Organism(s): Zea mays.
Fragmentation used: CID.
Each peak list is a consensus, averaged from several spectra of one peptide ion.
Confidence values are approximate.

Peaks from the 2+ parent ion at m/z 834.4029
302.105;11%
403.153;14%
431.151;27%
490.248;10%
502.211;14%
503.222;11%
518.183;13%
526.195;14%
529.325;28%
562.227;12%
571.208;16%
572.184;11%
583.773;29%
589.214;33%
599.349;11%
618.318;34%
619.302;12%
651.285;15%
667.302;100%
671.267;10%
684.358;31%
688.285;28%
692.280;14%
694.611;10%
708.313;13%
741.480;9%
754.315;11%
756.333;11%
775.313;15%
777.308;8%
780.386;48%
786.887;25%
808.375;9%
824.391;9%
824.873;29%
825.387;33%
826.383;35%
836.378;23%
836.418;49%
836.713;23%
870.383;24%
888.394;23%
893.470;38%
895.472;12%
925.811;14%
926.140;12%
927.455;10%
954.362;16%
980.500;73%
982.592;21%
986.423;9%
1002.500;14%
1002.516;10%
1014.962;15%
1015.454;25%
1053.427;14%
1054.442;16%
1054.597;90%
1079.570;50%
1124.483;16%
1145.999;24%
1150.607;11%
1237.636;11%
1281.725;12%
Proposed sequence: WDESAVSLLPEYMK (prob. 0.99)
Mods: none
Theoretical neutral mass: 1666.7913 Da
Explained intensity: 40%
Bonds covered: 8 of 13
Labelled peaks: y5 = 667.302; y8 = 980.500; y9 = 1079.570; y6 = 780.386; y7 = 893.470; parent-H2O++ = 825.387; b5 = 589.214; b6 = 688.285; b3 = 431.151; b8-H2O = 870.383; b8 = 888.394; b5-H2O = 571.208; b7 = 775.313; a3 = 403.153; b4 = 518.183; y10 = 1150.607; b2 = 302.105; y11 = 1237.636